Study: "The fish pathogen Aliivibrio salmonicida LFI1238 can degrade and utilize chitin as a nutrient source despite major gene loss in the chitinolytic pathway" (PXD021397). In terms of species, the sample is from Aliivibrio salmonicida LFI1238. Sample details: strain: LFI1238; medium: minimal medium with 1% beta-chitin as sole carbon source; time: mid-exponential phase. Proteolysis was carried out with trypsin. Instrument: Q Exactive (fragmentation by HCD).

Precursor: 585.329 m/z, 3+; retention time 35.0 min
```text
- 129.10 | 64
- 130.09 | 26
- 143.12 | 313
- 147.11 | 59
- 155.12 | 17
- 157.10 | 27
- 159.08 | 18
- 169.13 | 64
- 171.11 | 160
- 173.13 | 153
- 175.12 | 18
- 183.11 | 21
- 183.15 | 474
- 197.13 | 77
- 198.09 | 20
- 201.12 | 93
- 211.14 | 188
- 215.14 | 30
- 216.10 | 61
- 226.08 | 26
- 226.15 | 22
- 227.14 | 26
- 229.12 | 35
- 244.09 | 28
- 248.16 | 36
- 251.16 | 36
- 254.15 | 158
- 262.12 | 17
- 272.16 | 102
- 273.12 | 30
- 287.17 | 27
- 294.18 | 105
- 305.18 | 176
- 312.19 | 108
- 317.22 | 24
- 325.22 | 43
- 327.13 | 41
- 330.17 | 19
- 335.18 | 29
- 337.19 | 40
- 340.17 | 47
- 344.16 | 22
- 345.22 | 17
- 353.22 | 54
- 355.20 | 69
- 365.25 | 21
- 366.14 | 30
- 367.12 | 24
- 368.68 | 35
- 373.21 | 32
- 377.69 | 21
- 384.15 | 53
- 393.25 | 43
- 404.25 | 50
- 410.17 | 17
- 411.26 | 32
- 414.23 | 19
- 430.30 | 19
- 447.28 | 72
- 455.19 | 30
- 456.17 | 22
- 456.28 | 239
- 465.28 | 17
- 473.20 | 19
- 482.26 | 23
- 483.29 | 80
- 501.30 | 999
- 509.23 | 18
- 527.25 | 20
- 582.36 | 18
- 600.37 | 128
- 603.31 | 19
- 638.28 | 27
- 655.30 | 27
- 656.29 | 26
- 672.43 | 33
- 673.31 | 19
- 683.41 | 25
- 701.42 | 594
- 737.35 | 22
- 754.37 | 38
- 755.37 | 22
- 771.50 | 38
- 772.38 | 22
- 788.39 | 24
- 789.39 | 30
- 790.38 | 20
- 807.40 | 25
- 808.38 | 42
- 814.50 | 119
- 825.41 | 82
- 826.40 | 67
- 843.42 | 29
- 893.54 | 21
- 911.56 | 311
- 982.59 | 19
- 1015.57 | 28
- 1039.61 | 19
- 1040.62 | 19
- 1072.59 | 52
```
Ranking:
* GLTVENTGAPITVPVGTK, probability 99%
Elemental formula: C77H132N20O26; Theoretical neutral mass: 1752.9622 Da; Backbone bonds with an ion: 13 of 17; From protein: ATP synthase subunit beta (atpD, B6EHG4); Protein's organism: Aliivibrio salmonicida; Neutral mass: 1752.965 Da
Peak labels:
y(1)-H2O: 129.10
y(1)-NH3: 130.09
a(2): 143.12
y(1): 147.11
internal-VG: 157.10
internal-TG: 159.08
internal-VP-CO: 169.13
b(2): 171.11
internal-TV-CO: 173.13
internal-TV-H2O: 183.11
internal-PI-CO: 183.15
internal-VP: 197.13
internal-NT-H2O: 198.09
internal-TV: 201.12
internal-PI: 211.14
internal-LT: 215.14
internal-NT: 216.10
internal-EN-H2O: 226.08
internal-VE: 229.12
internal-EN: 244.09
y(2): 248.16
y(5)²⁺: 251.16
b(3)-H2O: 254.15
b(3): 272.16
internal-NTG: 273.12
y(3)-H2O: 287.17
internal-PIT-H2O: 294.18
y(3): 305.18
internal-PIT: 312.19
internal-TVE: 330.17
internal-NTGA: 344.16
b(4)-H2O: 353.22
internal-PVGT: 355.20
y(4): 404.25
internal-PITV: 411.26
y(9)-H2O²⁺: 447.28
y(9)²⁺: 456.28
b(5)-H2O: 482.26
y(5)-H2O: 483.29
y(5): 501.30
y(6)-H2O: 582.36
y(6): 600.37
y(7)-H2O: 683.41
y(7): 701.42
b(8)-H2O: 754.37
b(8): 772.38
y(8): 814.50
b(9)-H2O: 825.41
b(9)-NH3: 826.40
b(9): 843.42
y(9)-H2O: 893.54
y(9): 911.56
y(10): 982.59
y(11): 1039.61
y(11) iso1: 1040.62